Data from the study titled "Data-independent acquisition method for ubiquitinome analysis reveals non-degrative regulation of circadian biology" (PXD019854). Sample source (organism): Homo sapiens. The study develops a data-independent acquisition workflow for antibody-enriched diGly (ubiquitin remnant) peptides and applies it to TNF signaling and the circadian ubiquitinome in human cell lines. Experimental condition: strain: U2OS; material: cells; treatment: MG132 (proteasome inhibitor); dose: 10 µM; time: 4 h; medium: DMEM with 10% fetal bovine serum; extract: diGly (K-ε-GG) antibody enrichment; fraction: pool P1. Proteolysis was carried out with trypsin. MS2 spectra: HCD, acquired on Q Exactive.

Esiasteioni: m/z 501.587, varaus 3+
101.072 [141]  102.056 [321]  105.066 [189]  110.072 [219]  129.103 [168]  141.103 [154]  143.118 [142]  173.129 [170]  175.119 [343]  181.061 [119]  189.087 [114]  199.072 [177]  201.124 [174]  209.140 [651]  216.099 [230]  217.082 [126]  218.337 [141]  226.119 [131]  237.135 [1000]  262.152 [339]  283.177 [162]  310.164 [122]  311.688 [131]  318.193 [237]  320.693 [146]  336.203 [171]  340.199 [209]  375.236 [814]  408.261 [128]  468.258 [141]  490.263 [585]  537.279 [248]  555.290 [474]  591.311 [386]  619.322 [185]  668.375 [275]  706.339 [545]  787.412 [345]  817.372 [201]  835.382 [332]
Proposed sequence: K[+114.0429]PQSLEDTDLSR
Confidence: 0.99
Mods: a diglycine remnant of ubiquitin on K1
Elemental formula: C61H103N19O25
Explained intensity: 59%
Protein: Monoacylglycerol lipase ABHD2 (ABHD2, P08910)
Organism: Homo sapiens
Ions assigned:
  101.072 immonium Q
  102.056 immonium E
  173.129 int(SL-CO)
  175.119 y1
  189.087 int(DT-CO)
  199.072 int(DT-H2O)
  201.124 int(SL)
  216.099 int(QS)
  217.082 int(DT)
  226.119 b3-NH3^2+
  262.152 y2
  340.199 b2
  375.236 y3
  468.258 b3
  490.263 y4
  537.279 b4-H2O
  555.290 b4
  591.311 y5
  668.375 b5
  706.339 y6
  817.372 y7-H2O
  835.382 y7